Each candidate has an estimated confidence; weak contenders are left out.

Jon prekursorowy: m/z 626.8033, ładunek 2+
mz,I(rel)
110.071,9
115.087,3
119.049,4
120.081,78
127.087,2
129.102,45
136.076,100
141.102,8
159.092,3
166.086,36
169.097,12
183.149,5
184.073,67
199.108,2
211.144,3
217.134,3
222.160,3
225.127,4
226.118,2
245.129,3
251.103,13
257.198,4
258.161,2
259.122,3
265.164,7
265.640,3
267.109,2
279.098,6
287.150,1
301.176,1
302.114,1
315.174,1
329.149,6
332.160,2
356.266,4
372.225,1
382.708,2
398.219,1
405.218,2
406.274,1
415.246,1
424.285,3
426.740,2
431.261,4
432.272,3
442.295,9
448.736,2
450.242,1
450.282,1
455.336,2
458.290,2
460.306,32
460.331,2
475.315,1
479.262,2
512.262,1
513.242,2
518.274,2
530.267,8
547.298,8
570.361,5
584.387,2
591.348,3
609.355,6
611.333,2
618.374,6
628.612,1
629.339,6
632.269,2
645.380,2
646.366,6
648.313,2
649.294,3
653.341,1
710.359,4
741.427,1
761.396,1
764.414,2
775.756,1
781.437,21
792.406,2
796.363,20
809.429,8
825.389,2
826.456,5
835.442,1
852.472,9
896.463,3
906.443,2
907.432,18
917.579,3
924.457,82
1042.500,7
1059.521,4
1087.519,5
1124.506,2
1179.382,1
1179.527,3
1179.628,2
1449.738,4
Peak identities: y1 +F = 166.09 | y2 +Y = 329.15 | y8 = 1124.51 | b3 +KFR = 432.27 | b4 +D = 547.30 | b5 +V = 646.37 | b6 +Y = 809.43 | b6++ = 405.22 | b7 +D = 924.46 | b8 +Y = 1087.52 | b2-H2O = 258.16 | b3-NH3 = 415.25 | b4-NH3 = 530.27 | b4-NH3++ = 265.64 | b5-NH3 = 629.34 | b5-NH3++ = 315.17 | b6-NH3 = 792.41 | b7-H2O = 906.44 | b7-NH3 = 907.43 | a5 = 618.37 | a6 = 781.44 | a7 = 896.46 | a8 = 1059.52 | int(YD-CO) = 251.10 | int(YD) = 279.10 | int(FRDV) = 518.27 | imm. F = 120.08 | imm. Y = 136.08
Proposed peptide: KFRDVYDYF (99%)
Error: -0.3 ppm; Bond coverage: 7 of 8; Residues the ladder does not order: F2-R3

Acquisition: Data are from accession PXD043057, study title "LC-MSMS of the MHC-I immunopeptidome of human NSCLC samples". The sample is from Homo sapiens. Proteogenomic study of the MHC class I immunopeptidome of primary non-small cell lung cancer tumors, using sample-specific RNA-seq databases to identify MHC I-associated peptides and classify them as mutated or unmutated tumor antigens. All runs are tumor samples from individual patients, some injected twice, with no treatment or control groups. A protease was not used on the sample before the peptides were measured. The experiment used orbitrap as its mass spectrometer.